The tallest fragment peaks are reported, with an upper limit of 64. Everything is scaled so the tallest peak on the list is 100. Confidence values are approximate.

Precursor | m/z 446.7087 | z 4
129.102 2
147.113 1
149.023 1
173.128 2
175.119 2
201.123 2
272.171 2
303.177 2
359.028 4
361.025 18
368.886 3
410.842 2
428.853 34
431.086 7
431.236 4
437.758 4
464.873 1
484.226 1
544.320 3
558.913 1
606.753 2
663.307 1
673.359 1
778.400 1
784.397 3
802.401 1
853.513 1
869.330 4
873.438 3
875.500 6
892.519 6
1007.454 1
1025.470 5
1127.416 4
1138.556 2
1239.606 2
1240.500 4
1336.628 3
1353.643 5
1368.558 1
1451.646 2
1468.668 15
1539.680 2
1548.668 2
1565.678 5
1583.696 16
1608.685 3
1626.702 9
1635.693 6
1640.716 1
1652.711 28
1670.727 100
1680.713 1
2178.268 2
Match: LSDDNTIGKEEIQQR + a calcium ion in place of two protons (+37.947 Da) (site open), probability 90%
Taxon: Homo sapiens | Observed mass: 1782.806 Da
Interpreted peaks:
129.102 2 unassigned
147.113 1 unassigned
149.023 1 unassigned
173.128 2 a2
175.119 2 y1
201.123 2 b2
272.171 2 unassigned
303.177 2 y2
359.028 4 unassigned
361.025 18 unassigned
368.886 3 unassigned
410.842 2 unassigned
428.853 34 unassigned
431.086 7 unassigned
431.236 4 y3
437.758 4 unassigned
464.873 1 unassigned
484.226 1 unassigned
544.320 3 y4
558.913 1 unassigned
606.753 2 unassigned
663.307 1 unassigned
673.359 1 y5
778.400 1 unassigned
784.397 3 unassigned
802.401 1 unassigned
853.513 1 unassigned
869.330 4 unassigned
873.438 3 unassigned
875.500 6 unassigned
892.519 6 unassigned
1007.454 1 y8-18
1025.470 5 y8
1127.416 4 unassigned
1138.556 2 y9
1239.606 2 y10
1240.500 4 b11
1336.628 3 y11-17
1353.643 5 y11
1368.558 1 unassigned
1451.646 2 y12-17
1468.668 15 y12
1539.680 2 unassigned
1548.668 2 unassigned
1565.678 5 y13-18
1583.696 16 y13
1608.685 3 unassigned
1626.702 9 unassigned
1635.693 6 unassigned
1640.716 1 unassigned
1652.711 28 y14-18
1670.727 100 y14
1680.713 1 unassigned
2178.268 2 unassigned

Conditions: The biological source of the sample is Homo sapiens. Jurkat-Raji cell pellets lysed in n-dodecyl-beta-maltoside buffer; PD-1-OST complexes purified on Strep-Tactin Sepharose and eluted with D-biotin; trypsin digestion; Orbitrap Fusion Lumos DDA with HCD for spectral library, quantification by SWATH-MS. Sample details: strain: Jurkat T cells with Raji B cells; material: cell lysate; extract: Strep-Tactin affinity purification of PD-1 complexes. Proteins were cut into peptides with trypsin. Data were collected on Orbitrap Fusion Lumos. Charge deconvolution was applied to those fragments whose charge was readable.